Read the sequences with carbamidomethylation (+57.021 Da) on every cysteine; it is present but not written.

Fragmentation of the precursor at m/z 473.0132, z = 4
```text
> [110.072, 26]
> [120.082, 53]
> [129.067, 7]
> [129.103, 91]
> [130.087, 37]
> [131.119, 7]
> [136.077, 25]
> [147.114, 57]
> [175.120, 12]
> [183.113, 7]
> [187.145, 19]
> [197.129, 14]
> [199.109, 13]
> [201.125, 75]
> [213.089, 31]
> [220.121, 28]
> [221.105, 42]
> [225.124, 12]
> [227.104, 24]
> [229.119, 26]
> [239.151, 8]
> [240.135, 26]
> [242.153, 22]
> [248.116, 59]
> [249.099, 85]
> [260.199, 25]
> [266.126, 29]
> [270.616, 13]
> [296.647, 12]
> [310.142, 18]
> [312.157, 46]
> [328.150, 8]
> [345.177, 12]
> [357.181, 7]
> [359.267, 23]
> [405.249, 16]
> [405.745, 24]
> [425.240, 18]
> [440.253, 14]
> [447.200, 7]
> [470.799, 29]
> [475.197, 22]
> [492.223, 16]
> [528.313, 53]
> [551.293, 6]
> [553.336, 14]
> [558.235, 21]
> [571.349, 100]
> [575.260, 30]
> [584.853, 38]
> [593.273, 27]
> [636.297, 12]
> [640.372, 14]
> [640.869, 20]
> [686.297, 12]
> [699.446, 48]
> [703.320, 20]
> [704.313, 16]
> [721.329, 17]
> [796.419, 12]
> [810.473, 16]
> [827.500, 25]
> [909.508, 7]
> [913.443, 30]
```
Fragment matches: y1 +K 147.114 | y2 +I 260.199 | y3 +V 359.267 | y5 +PD 571.349 | y6 +K 699.446 | y7 +Q 827.500 | y8²⁺ +L 470.799 | y9²⁺ +D 528.313 | y10²⁺ +L 584.853 | b2 +QH 266.126 | b4 +PE 492.223 | b5 +T 593.273 | b6 +Q 721.329 | y1-H2O 129.103 | y1-NH3 130.087 | y5-H2O 553.336 | y7-NH3 810.473 | y7-H2O²⁺ 405.249 | y7-NH3²⁺ 405.745 | y11-NH3²⁺ 640.372 | b2-H2O 248.116 | b2-NH3 249.099 | b4-NH3 475.197 | b5-H2O 575.260 | b6-H2O 703.320 | b6-NH3 704.313 | PE-CO internal 199.109 | LD-CO internal 201.125 | PD internal 213.089 | PE internal 227.104 | LD internal 229.119 | QL internal 242.153 | PET-H2O internal 310.142 | PDV internal 312.157 | PET internal 328.150 | QLD internal 357.181 | PDVI internal 425.240 | KPDV internal 440.253 | immonium H 110.072 | y11-NH3²⁺ iso1 640.869
Rank 1: QHPETQLDLQKPDVIK (prob. 99%)
Modified residues: none
Elemental formula: C83H137N23O27
Monoisotopic mass: 1888.0054 Da
Error: +9.7 ppm
Share of listed intensity explained: 76%
Bonds covered: 12 of 15
Taxon: Homo sapiens
Observed mass: 1888.024 Da
Order taken from the database: Q1-H2, P3-E4, P12-D13

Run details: Origin (species): Homo sapiens. Fragmented using HCD.